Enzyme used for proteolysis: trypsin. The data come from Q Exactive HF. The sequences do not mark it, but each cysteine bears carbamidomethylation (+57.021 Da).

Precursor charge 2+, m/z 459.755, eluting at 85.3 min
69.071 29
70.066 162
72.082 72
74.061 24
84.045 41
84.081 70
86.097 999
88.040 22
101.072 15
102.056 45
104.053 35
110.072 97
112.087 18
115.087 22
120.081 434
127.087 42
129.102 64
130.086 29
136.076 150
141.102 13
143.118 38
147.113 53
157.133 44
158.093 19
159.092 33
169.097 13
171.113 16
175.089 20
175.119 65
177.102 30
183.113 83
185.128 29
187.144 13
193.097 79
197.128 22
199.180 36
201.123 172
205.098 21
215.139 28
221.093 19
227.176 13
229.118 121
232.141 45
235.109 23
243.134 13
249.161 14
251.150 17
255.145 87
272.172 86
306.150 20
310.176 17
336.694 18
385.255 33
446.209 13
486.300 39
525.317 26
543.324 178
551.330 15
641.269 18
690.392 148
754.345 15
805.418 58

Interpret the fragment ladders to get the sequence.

Precursor at m/z 459.755 and 2+, hence neutral mass 917.495 Da.

y ladder, starting at 19.018 for water plus a proton, read from the C-terminus:
y1 175.119: +156.101 = R
y2 272.172: +97.053 = P
y3 385.255: +113.083 = L/I
y4 486.300: +101.045 = T
y5 543.324: +57.024 = G
y6 690.392: +147.068 = F
y7 805.418: +115.026 = D
From the last y ion to the intact peptide (MH+): 113.08 = L/I

The spectrum matches LDFGTIPR, whose calculated mass is 917.497 Da. The mass differences alone cannot distinguish L from I.

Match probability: 99%
Labelled peaks:
| m/z | ion |
|---|---|
| 70.07 | imm. P |
| 74.06 | imm. T |
| 86.10 | imm. L/I |
| 88.04 | imm. D |
| 112.09 | imm. R-NH3 |
| 120.08 | imm. F |
| 158.09 | y1-NH3 |
| 175.12 | y1 |
| 177.10 | internal FG-CO |
| 187.14 | internal TI-CO |
| 197.13 | internal TI-H2O |
| 201.12 | a2 |
| 205.10 | internal FG |
| 215.14 | internal TI |
| 229.12 | b2 |
| 255.15 | y2-NH3 |
| 272.17 | y2 |
| 336.69 | y6-H2O²⁺ |
| 385.26 | y3 |
| 486.30 | y4 |
| 525.32 | y5-H2O |
| 543.32 | y5 |
| 690.39 | y6 |
| 805.42 | y7 |